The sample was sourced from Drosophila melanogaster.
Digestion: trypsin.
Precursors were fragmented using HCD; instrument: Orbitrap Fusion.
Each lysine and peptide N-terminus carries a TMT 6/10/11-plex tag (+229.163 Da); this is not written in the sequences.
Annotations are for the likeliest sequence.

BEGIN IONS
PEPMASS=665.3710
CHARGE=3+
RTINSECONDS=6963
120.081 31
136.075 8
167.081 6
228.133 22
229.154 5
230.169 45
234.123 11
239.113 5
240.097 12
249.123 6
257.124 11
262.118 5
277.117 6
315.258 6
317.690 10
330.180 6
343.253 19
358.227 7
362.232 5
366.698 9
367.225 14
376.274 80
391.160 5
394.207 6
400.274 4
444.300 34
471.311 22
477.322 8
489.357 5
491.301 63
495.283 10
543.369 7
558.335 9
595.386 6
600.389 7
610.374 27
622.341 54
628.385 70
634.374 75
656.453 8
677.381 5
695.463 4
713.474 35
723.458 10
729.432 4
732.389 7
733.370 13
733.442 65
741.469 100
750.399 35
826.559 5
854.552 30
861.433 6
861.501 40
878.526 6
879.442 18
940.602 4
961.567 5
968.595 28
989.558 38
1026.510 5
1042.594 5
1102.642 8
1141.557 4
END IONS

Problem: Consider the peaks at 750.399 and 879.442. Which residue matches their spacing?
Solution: Between the peaks lies a gap of 129.043, matching glutamate (E), for which the residue mass is 129.043.

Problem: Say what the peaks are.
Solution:
741.469: b5
376.274: y1
628.385: b4
491.301: y2
622.341: y3
230.169: cleaved tag
713.474: a5
750.399: y4
444.300: b2
120.081: Imm-F
854.552: b6
968.595: b7
610.374: b4-H2O
228.133: internal LN
343.253: b1
879.442: y5
733.370: y4-NH3
234.123: internal NF-CO
723.458: b5-H2O
366.698: y4-H2O^2
732.389: y4-H2O
600.389: a4
315.258: a1
861.433: y5-H2O
277.117: internal FE
249.123: internal FE-CO
262.118: internal NF
826.559: a6
391.160: internal NFE
1026.510: y6
940.602: a7

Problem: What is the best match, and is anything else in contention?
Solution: ITPSILNFEQMDK
Assignment confidence: confident
Also possible: nothing close

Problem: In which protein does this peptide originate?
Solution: Phosphoserine aminotransferase (Psat, Q9VAN0), residues 217 to 229.

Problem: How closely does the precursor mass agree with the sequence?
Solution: The expected m/z is 665.3726, making the error -2.4 ppm.